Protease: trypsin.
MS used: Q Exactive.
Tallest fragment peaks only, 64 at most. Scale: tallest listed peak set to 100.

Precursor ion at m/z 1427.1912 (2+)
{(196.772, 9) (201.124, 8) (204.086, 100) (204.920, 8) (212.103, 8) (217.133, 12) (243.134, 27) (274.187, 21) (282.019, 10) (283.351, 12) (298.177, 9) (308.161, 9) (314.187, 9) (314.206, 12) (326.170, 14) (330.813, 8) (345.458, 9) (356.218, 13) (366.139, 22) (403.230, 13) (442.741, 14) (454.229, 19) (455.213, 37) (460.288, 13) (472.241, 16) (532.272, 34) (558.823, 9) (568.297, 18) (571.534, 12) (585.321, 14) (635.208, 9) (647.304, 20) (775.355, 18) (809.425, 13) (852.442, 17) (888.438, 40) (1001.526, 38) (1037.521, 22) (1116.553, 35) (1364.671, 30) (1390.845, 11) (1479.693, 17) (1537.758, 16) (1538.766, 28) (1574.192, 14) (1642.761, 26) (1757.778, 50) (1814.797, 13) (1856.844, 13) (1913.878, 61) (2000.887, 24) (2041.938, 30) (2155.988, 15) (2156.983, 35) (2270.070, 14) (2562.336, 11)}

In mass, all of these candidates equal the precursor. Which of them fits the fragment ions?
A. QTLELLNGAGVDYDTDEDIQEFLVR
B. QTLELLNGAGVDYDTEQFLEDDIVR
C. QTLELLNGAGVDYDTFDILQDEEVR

C. Matched b and y ions stand at 11 for A, 11 for B and 18 for C.

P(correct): 99%
Labelled peaks: y2 = 274.187; y3 = 403.230; y4 = 532.272; y5 = 647.304; y6 = 775.355; y7 = 888.438; y8 = 1001.526; y9 = 1116.553; y11 = 1364.671; y12 = 1479.693; y13 = 1642.761; y14 = 1757.778; y15 = 1856.844; y16 = 1913.878; y18 = 2041.938; y19 = 2155.988; b4 = 472.241; b5 = 585.321; b2-H2O = 212.103; b3-NH3 = 326.170; b4-H2O = 454.229; b4-NH3 = 455.213; b5-NH3 = 568.297; b8-NH3 = 852.442; int(LE) = 243.134; int(LEL) = 356.218; y19 iso1 = 2156.983